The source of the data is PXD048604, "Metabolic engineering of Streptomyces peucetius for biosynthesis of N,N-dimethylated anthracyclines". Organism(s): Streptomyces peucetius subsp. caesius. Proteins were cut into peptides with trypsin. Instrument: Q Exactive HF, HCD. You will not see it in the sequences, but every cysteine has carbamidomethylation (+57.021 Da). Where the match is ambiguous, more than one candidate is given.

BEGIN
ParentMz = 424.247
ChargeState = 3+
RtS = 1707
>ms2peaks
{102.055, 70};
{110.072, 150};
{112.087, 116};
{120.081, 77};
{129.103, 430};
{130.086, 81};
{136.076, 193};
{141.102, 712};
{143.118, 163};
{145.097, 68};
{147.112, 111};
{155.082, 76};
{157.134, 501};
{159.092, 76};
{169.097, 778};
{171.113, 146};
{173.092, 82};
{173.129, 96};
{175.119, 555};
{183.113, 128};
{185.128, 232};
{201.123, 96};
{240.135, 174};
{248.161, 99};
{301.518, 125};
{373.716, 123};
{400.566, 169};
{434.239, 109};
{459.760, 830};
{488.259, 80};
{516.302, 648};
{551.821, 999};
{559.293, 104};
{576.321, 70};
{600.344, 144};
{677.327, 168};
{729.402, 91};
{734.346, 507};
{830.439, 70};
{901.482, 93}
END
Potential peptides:
- APAIATGLASSRR | 99%
Mods: none | Formula: C53H95N19O17 | Monoisotopic mass: 1269.7153 Da | Bonds covered: 7 of 12 | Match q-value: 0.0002 | From protein: 2-oxoacid:ferredoxin oxidoreductase subunit beta (OGH68_21400, A0ABY6I9R9) | Location: 83-95 | Species: Streptomyces peucetius | Order not shown by the fragments: A5-T6, G7-L8, A9-R12
Assignments:
175.12	y1
576.32	y5
373.72	y7(2+)
459.76	y9(2+)
516.30	y10(2+)
551.82	y11(2+)
600.34	y12(2+)
400.57	y12(3+)
169.10	b2
240.14	b3
488.26	y4-NH3
559.29	y5-NH3
729.40	y7-NH3
901.48	y9-NH3
141.10	a2
143.12	int GL-CO
145.10	int AT-CO
155.08	int AT-H2O
157.13	int AI-CO
171.11	int GL
173.09	int AT
185.13	int AI
112.09	immonium R-NH3